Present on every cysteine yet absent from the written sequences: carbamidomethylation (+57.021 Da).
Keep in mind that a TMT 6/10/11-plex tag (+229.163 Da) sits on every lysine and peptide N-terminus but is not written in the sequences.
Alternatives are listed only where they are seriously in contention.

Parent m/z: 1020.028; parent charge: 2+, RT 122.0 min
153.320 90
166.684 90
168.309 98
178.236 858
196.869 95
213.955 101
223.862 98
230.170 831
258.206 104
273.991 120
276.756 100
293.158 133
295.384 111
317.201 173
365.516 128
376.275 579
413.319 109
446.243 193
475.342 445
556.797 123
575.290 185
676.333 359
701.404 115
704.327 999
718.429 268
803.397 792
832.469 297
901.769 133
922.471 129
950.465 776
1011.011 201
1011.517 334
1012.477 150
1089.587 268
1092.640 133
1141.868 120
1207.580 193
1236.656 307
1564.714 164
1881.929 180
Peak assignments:
mz,ion
376.275,y1
475.342,y2
718.429,y4
832.469,y5
1089.587,y7
1236.656,y8
317.201,b1
446.243,b2
575.290,b3
704.327,b4
803.397,b5
950.465,b6
1207.580,b8
1564.714,b11
701.404,y4-NH3
676.333,a4
922.471,a6
1011.011,precursor-H2O 2+
1011.517,precursor-NH3 2+
230.170,tag ion
Peptide: SEEEVFAWNNEVK
Confidence: firm, 99%
Not ruled out: n/a
Molecular formula: C86[13C]8H141N19[15N]2O29; Matched intensity: 71%; Bond coverage: 10 of 12; From protein: aldehyde dehydrogenase (NAD(+)) (ALDH7A1, A0ABI7ZYH5); Position in protein: 515-527; Organism: Felis catus; Neutral mass: 2038.041 Da

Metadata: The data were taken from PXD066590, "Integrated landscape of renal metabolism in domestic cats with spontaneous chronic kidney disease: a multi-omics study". The sample comes from Felis catus. Sample conditions: material: kidney cortex. Cleavage enzyme: trypsin. For these measurements the instrument was Orbitrap Fusion Lumos.